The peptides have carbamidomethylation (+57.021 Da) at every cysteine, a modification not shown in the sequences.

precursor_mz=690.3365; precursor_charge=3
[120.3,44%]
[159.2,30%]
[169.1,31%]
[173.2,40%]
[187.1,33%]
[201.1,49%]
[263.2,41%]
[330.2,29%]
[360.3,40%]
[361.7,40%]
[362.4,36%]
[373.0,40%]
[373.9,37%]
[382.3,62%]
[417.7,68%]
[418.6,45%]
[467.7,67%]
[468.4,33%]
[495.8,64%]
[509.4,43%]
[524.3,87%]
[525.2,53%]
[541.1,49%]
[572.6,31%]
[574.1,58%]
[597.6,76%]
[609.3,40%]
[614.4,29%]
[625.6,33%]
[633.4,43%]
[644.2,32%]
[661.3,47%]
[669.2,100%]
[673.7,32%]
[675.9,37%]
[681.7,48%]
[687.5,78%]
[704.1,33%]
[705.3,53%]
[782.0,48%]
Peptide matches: unassigned
Measured neutral mass: 2067.988 Da

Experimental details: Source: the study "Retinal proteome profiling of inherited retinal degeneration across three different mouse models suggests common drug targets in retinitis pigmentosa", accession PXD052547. Sample source (organism): Mus musculus. The sample: material: retina; genotype: RhoP23H/WT heterozygous; health: retinitis pigmentosa model (autosomal dominant). The digesting enzyme was trypsin. Precursors were fragmented using HCD; instrument: Orbitrap Fusion Lumos. MS2 resolution: low (0.5 m/z tolerance).